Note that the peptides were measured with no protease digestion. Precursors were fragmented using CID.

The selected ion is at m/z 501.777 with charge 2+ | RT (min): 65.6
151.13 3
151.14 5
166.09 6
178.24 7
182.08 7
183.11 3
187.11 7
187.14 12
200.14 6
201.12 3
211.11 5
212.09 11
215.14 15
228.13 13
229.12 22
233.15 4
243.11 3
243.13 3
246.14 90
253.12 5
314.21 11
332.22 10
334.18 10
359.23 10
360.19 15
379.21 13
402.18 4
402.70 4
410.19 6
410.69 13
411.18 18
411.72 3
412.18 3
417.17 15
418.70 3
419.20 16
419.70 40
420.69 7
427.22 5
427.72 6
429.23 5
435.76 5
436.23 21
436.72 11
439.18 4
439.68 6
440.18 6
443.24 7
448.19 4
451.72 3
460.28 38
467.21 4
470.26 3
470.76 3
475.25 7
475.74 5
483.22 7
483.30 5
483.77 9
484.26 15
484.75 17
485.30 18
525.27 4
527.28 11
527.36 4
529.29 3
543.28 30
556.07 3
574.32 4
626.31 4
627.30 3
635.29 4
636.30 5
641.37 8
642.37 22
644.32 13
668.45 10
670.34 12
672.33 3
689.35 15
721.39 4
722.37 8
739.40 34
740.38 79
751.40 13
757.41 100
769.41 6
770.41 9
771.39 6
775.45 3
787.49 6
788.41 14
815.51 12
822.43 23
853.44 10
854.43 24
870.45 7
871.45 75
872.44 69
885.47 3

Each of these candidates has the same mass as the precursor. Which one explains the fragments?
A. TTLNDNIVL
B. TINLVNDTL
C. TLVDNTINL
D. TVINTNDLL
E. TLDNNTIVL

C = TLVDNTINL. Tally of matched b and y ions: 1 for A, 5 for B, 13 for C, 5 for D and 3 for E.

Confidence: 0.99
Annotated peaks: 187.14 -> a2 | 215.14 -> b2 | 228.13 -> y2-H2O | 229.12 -> y2-NH3 | 246.14 -> y2 | 314.21 -> b3 | 359.23 -> y3 | 429.23 -> b4 | 460.28 -> y4 | 525.27 -> b5-H2O | 543.28 -> b5 | 574.32 -> y5 | 626.31 -> b6-H2O | 627.30 -> b6-NH3 | 644.32 -> b6 | 689.35 -> y6 | 739.40 -> b7-H2O | 740.38 -> b7-NH3 | 757.41 -> b7 | 770.41 -> y7-H2O | 771.39 -> y7-NH3 | 788.41 -> y7 | 853.44 -> b8-H2O | 854.43 -> b8-NH3 | 871.45 -> b8